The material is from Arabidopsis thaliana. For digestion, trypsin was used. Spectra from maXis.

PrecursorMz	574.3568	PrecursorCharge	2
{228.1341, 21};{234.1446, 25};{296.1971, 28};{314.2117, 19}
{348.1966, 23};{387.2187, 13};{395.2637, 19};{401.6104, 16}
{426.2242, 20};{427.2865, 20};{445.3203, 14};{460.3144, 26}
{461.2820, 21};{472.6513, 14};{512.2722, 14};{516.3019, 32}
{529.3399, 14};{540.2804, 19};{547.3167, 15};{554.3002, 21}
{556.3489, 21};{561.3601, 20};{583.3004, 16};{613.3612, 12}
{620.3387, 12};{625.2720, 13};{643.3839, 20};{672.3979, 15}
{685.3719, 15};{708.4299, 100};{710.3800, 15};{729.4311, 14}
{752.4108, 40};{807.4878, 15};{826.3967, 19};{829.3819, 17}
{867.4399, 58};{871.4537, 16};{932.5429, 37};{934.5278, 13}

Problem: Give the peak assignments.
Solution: 234.1446 [y(2) +SK], 460.3144 [y(4) +LL], 561.3601 [y(5) +T], 708.4299 [y(6) +F], 228.1341 [b(2) +LN]

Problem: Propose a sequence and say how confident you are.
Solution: LNLVFTLLSK 99%

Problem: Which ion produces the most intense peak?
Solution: The ion observed at m/z 708.4299 is y(6). It represents the last 6 residues (FTLLSK), charge 1+.